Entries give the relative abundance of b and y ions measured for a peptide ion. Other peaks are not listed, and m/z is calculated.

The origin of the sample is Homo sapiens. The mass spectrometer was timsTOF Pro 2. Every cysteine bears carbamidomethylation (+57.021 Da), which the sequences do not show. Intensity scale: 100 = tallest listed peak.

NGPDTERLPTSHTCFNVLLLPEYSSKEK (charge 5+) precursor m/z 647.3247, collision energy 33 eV
276.155 = 18 <y2>
385.675 = 35 <b7++>
484.240 = 100 <y8++>
491.282 = 31 <y4>
540.782 = 59 <y9++>
578.314 = 29 <y5>
584.783 = 31 <b11++>
741.378 = 41 <y6>
857.386 = 40 <b15++>
870.420 = 26 <y7>
914.408 = 49 <b16++>
963.942 = 58 <b17++>
964.495 = 29 <y16++>
967.473 = 65 <y8>
1020.484 = 41 <b18++>
1076.541 = 46 <y18++>
1077.026 = 8 <b19++>
1080.557 = 39 <y9>
1193.641 = 11 <y10>

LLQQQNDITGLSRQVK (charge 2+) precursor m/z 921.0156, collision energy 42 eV
617.373 = 32 <y5>
787.478 = 78 <y7>
840.421 = 68 <b7>
888.526 = 88 <y8>
953.505 = 62 <b8>
1001.610 = 100 <y9>
1054.553 = 46 <b9>
1224.658 = 55 <b11>
1358.739 = 33 <y12>
1486.797 = 36 <y13>

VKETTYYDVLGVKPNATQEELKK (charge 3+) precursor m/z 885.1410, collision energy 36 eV
357.213 = 52 <b3>
388.292 = 5 <y3>
517.334 = 10 <y4>
559.309 = 37 <b5>
579.312 = 12 <y10++>
606.811 = 45 <b10++>
643.359 = 75 <y11++>
721.404 = 40 <y13++>
722.372 = 54 <b6>
748.903 = 46 <b13++>
777.946 = 76 <y14++>
827.480 = 59 <y15++>
854.451 = 20 <b15++>
884.994 = 56 <y16++>
885.435 = 42 <b7>
946.520 = 29 <y8>
966.525 = 34 <y17++>
1000.462 = 6 <b8>
1048.057 = 27 <y18++>
1060.563 = 32 <y9>
1098.581 = 41 <y19++>
1099.531 = 22 <b9>
1133.566 = 44 <b20++>
1149.105 = 100 <y20++>
1157.616 = 31 <y10>
1190.108 = 24 <b21++>
1212.615 = 18 <b10>
1213.626 = 55 <y21++>
1269.636 = 22 <b11>
1285.711 = 55 <y11>
1384.779 = 49 <y12>
1496.800 = 41 <b13>

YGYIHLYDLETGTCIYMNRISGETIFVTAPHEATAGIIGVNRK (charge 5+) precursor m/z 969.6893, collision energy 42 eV
428.772 = 13 <y8++>
516.325 = 80 <y4>
569.782 = 85 <b9++>
573.347 = 93 <y5>
634.298 = 24 <b5>
634.303 = 100 <b10++>
684.827 = 41 <b11++>
686.431 = 34 <y6>
731.910 = 64 <y14++>
747.382 = 43 <b6>
763.862 = 51 <b13++>
767.428 = 48 <y15++>
817.952 = 48 <y16++>
856.536 = 26 <y8>
910.446 = 56 <b7>
927.573 = 37 <y9>
941.021 = 71 <y18++>
1025.473 = 48 <b8>
1028.621 = 25 <y10>
1099.658 = 16 <y11>
1138.557 = 24 <b9>
1141.119 = 86 <y22++>
1267.599 = 25 <b10>
1311.112 = 27 <b22++>
1368.647 = 52 <b11>
1426.157 = 30 <b24++>
1482.699 = 39 <b25++>
1656.291 = 64 <b28++>
1686.747 = 22 <b14>

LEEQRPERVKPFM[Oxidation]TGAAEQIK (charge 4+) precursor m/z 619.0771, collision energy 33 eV
260.197 = 41 <y2>
372.177 = 50 <b3>
388.255 = 52 <y3>
409.224 = 49 <y8++>
482.742 = 53 <y9++>
500.235 = 17 <b4>
517.298 = 52 <y4>
519.770 = 17 <b8++>
556.276 = 50 <y10++>
588.335 = 77 <y5>
604.803 = 9 <y11++>
633.352 = 46 <b10++>
656.336 = 29 <b5>
659.372 = 44 <y6>
668.850 = 73 <y12++>
716.394 = 100 <y7>
718.384 = 16 <y13++>
755.412 = 62 <b12++>
817.441 = 79 <y8>
828.930 = 51 <b13++>
879.454 = 45 <b14++>
909.483 = 25 <y16++>
943.483 = 54 <b16++>
979.002 = 33 <b17++>
987.533 = 24 <y17++>
1038.533 = 51 <b8>
1043.523 = 39 <b18++>
1107.552 = 27 <b19++>
1180.605 = 32 <y20++>

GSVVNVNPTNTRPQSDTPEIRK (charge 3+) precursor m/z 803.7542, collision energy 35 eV
244.129 = 31 <b3>
343.198 = 41 <b4>
416.298 = 30 <y3>
457.241 = 31 <b5>
556.309 = 82 <b6>
663.860 = 61 <y11++>
670.352 = 54 <b7>
714.384 = 48 <y12++>
743.441 = 26 <y6>
771.405 = 20 <y13++>
870.455 = 54 <y15++>
927.477 = 100 <y16++>
977.011 = 35 <y17++>
982.495 = 29 <b10>
1034.032 = 79 <y18++>
1083.567 = 46 <y19++>
1170.611 = 22 <y10>

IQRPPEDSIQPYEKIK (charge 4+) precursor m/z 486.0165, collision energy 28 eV
242.150 = 11 <b2>
260.197 = 44 <y2>
388.292 = 26 <y3>
389.229 = 35 <y6++>
398.251 = 22 <b3>
462.233 = 31 <b8++>
495.304 = 25 <b4>
517.334 = 24 <y4>
582.804 = 2 <b10++>
631.330 = 17 <b11++>
680.398 = 22 <y5>
772.404 = 35 <y13++>
777.451 = 100 <y6>
836.426 = 24 <b7>
905.509 = 20 <y7>
923.458 = 18 <b8>
1036.542 = 13 <b9>
1164.601 = 18 <b10>

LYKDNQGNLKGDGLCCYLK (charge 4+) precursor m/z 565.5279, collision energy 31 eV
260.197 = 44 <y2>
372.164 = 65 <y5++>
423.260 = 47 <y3>
520.277 = 66 <b4>
583.291 = 51 <y4>
607.289 = 46 <y10++>
616.325 = 49 <b11++>
634.320 = 56 <b5>
702.349 = 57 <b13++>
743.321 = 100 <y5>
762.378 = 37 <b6>
819.400 = 56 <b7>
856.406 = 41 <y6>
870.414 = 75 <y15++>
913.427 = 39 <y7>
918.922 = 53 <b16++>
933.442 = 57 <b8>
991.975 = 65 <y17++>
1046.526 = 37 <b9>
1085.475 = 14 <y9>
1403.691 = 30 <b13>

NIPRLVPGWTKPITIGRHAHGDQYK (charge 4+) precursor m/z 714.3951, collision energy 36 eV
310.176 = 31 <y2>
395.750 = 84 <b7++>
438.235 = 52 <y3>
478.223 = 51 <y8++>
481.288 = 32 <b4>
517.301 = 40 <b9++>
553.262 = 14 <y4>
584.784 = 97 <y10++>
594.372 = 81 <b5>
610.283 = 59 <y5>
680.398 = 31 <b12++>
691.850 = 85 <y12++>
693.441 = 74 <b6>
736.940 = 65 <b13++>
747.342 = 25 <y6>
748.392 = 100 <y13++>
796.918 = 44 <y14++>
818.379 = 7 <y7>
847.515 = 82 <b8>
860.966 = 70 <y15++>
911.490 = 69 <y16++>
950.568 = 41 <b17++>
955.438 = 32 <y8>
1004.529 = 84 <y17++>
1033.040 = 77 <y18++>
1033.594 = 37 <b9>
1081.566 = 85 <y19++>
1111.539 = 28 <y9>
1134.642 = 80 <b10>
1151.656 = 25 <b21++>
1168.561 = 26 <y10>
1262.737 = 78 <b11>
1382.692 = 48 <y12>

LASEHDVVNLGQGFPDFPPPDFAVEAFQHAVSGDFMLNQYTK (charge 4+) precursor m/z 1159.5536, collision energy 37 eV
660.831 = 64 <b13++>
734.365 = 100 <b14++>
752.357 = 34 <b7>
840.405 = 39 <b16++>
851.426 = 38 <b8>
913.939 = 62 <b17++>
1135.574 = 30 <b11>
1159.545 = 52 <y9>
1405.168 = 81 <y25++>
1467.723 = 38 <b14>
1478.702 = 48 <y26++>
1584.742 = 59 <y28++>

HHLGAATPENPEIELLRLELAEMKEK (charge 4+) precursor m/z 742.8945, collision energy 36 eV
275.125 = 33 <b2>
344.680 = 43 <b7++>
388.209 = 55 <b3>
393.206 = 22 <b8++>
404.250 = 34 <y3>
424.731 = 48 <y7++>
457.728 = 37 <b9++>
514.749 = 38 <b10++>
516.268 = 31 <b5>
535.291 = 27 <y4>
587.305 = 48 <b6>
623.845 = 21 <y10++>
627.797 = 48 <b12++>
664.333 = 3 <y5>
680.387 = 37 <y11++>
684.339 = 34 <b13++>
688.353 = 39 <b7>
735.371 = 10 <y6>
736.929 = 26 <y12++>
748.860 = 23 <b14++>
801.450 = 31 <y13++>
857.992 = 37 <y14++>
914.448 = 37 <b9>
922.514 = 22 <y15++>
971.040 = 100 <y16++>
996.537 = 23 <b18++>
1028.061 = 31 <y17++>
1028.491 = 25 <b10>
1090.581 = 42 <y9>
1092.583 = 30 <y18++>
1141.109 = 53 <y19++>
1191.633 = 41 <y20++>
1227.151 = 37 <y21++>
1254.586 = 33 <b12>